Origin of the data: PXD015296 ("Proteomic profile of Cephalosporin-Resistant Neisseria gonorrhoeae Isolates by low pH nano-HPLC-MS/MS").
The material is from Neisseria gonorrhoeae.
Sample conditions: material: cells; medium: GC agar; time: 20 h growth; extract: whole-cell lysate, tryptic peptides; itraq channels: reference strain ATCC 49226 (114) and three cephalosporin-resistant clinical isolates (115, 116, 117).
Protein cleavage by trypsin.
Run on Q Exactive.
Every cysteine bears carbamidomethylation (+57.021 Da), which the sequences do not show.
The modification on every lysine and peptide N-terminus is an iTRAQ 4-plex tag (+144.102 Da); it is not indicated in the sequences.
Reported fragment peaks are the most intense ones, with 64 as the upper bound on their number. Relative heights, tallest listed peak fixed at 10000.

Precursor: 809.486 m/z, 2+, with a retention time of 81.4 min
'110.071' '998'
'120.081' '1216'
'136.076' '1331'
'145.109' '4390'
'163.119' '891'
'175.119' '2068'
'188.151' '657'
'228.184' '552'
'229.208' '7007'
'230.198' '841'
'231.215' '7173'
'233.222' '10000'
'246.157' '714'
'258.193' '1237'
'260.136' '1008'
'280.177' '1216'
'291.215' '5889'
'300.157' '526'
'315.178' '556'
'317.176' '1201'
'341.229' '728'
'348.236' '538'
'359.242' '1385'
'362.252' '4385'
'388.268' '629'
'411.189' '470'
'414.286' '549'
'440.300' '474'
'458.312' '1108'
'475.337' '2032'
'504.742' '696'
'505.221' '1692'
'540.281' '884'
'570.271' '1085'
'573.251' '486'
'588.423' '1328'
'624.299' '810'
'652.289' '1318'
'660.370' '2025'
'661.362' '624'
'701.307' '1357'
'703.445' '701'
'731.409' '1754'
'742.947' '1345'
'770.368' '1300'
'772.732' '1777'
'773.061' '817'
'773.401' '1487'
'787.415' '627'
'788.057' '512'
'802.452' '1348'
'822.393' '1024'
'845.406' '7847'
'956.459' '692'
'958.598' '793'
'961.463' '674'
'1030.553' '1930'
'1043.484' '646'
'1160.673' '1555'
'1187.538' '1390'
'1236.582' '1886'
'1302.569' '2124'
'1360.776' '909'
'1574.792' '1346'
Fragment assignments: 291.22 y1, 362.25 y2, 475.34 y3, 588.42 y4, 703.45 y5, 958.60 y8, 1160.67 y10, 1360.78 y12, 258.19 b1, 359.24 b2, 458.31 b3, 660.37 b5, 731.41 b6, 802.45 b7, 1030.55 b9, 341.23 b2-H2O, 440.30 b3-H2O, 230.20 a1, 300.16 internal-ALD, 145.11 whole tag
Top hit: LTVSDAALDIIAK
Posterior probability: 0.99
Modifications: only the fixed ones
Chemical formula: C67[13C]6H128N16[15N]2O22
Matched intensity: 33%
Measured neutral mass: 1616.957 Da
Residues whose order the peaks leave open: S4-D5